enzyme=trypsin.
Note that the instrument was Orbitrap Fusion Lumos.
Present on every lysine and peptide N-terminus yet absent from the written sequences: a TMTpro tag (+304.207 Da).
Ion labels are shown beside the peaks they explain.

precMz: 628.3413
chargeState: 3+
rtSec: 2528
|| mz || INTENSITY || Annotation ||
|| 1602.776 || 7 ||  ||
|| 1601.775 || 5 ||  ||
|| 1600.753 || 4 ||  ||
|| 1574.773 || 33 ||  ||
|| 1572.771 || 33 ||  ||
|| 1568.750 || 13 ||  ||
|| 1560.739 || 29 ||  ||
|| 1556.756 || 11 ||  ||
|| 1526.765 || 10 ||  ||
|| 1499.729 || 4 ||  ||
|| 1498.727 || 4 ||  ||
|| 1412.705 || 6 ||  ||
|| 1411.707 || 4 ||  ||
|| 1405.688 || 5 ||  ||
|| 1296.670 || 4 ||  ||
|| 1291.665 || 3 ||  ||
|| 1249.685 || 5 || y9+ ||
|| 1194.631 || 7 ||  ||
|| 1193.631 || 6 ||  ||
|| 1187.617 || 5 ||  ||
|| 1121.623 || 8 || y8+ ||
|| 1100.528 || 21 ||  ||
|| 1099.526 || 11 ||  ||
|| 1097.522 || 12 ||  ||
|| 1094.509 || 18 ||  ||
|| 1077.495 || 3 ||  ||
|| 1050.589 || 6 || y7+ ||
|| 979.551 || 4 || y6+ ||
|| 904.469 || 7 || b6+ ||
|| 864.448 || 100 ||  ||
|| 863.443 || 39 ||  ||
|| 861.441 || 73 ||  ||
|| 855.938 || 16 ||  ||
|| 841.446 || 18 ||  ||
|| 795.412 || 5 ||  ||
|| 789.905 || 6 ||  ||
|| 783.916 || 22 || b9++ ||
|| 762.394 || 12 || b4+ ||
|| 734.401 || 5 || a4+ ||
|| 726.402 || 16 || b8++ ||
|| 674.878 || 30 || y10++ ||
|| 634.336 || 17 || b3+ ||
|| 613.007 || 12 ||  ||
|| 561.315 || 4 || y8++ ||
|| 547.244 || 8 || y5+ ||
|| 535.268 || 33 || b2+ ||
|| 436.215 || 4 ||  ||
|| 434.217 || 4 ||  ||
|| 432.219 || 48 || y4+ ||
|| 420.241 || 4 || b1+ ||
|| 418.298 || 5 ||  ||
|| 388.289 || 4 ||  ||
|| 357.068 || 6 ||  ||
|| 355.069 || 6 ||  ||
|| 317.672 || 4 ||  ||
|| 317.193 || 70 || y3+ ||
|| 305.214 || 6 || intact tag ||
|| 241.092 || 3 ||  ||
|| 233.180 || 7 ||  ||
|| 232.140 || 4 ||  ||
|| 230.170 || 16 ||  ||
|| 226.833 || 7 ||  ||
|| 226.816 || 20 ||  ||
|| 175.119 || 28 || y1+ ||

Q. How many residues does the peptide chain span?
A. The peptide has 12 residues.

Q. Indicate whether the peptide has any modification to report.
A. Yes (formylation on S1).

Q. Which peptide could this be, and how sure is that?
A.
1. S[Formyl]DVQAAKDDAAR (90%)

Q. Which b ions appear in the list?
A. b1, b2, b3, b4, b6, b8 and b9.

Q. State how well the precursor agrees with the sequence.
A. Calculation gives m/z 628.3420, hence an error of -1.1 ppm.